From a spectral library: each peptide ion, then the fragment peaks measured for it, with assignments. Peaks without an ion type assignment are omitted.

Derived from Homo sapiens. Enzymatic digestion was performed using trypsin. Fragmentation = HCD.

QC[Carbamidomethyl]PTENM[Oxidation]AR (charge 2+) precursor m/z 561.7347
133.043 5 imm C(cam)
158.094 1 y1-NH3
175.119 10 y1
229.131 1 y2-NH3
246.156 5 y2
261.102 16 a2
271.086 24 b2-H2O
272.069 17 b2-NH3
289.097 32 b2
345.140 2 TEN internal
393.191 3 y3
417.694 4 y7^2+
443.238 9 y4-CH4SO
507.236 16 y4
552.729 3 precursor-H2O^2+
572.278 8 y5-CH4SO
598.232 1 b5-H2O
618.270 2 y5-H2O
636.277 14 y5
673.329 9 y6-CH4SO
719.316 1 y6-H2O
737.325 18 y6
770.379 100 y7-CH4SO
816.365 6 y7-H2O
834.378 100 y7
930.413 1 y8-CH4SO
Conf.: 90%

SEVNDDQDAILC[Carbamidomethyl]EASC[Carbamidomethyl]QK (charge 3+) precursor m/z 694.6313
129.103 10 y1-H2O
130.087 6 y1-NH3
133.043 20 imm C(cam)
147.113 12 y1
157.134 5 AI-CO internal
185.129 5 AI internal
189.087 21 a2
199.072 6 b2-H2O
217.082 44 b2
257.162 6 y2-H2O
258.146 11 y2-NH3
262.085 6 C[Carbamidomethyl]E-CO internal
274.122 13 LC[Carbamidomethyl] internal
275.171 10 y2
289.096 5 C[Carbamidomethyl]Q internal
290.080 17 C[Carbamidomethyl]E internal
316.151 10 b3
361.118 10 C[Carbamidomethyl]EA internal
403.163 6 LC[Carbamidomethyl]E internal
435.203 22 y3
473.164 5 NDDQ internal
522.235 44 y4
593.272 48 y5
660.247 7 b6
704.305 10 y6-H2O
722.315 49 y6
865.321 13 y7-NH3
882.345 100 y7
903.333 18 b8
956.364 14 b9-H2O
957.352 13 b9-NH3
974.369 29 b9
995.429 63 y8
1070.437 8 b10-NH3
1087.456 12 b10
1108.518 10 y9
Conf.: 99%

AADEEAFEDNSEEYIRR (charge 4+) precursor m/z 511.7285
112.087 3 imm R-NH3
115.087 11 a2
120.081 100 imm F
136.076 3 imm Y
143.082 10 b2
175.119 18 y1
258.109 9 b3
312.119 5 EEA-H2O internal
314.193 4 y2-NH3
316.114 3 ADE internal
330.128 3 EEA internal
356.108 3 DEE-H2O internal
369.141 4 b4-H2O
374.119 9 DEE internal
387.153 5 b4
445.156 7 ADEE internal
498.183 5 b5-H2O
516.195 9 b5
533.770 4 y8^2+
587.232 11 b6
590.342 6 y4-NH3
655.803 8 y10^2+
719.391 5 y5-NH3
729.332 3 y11^2+
848.434 3 y6-NH3
Conf.: 99%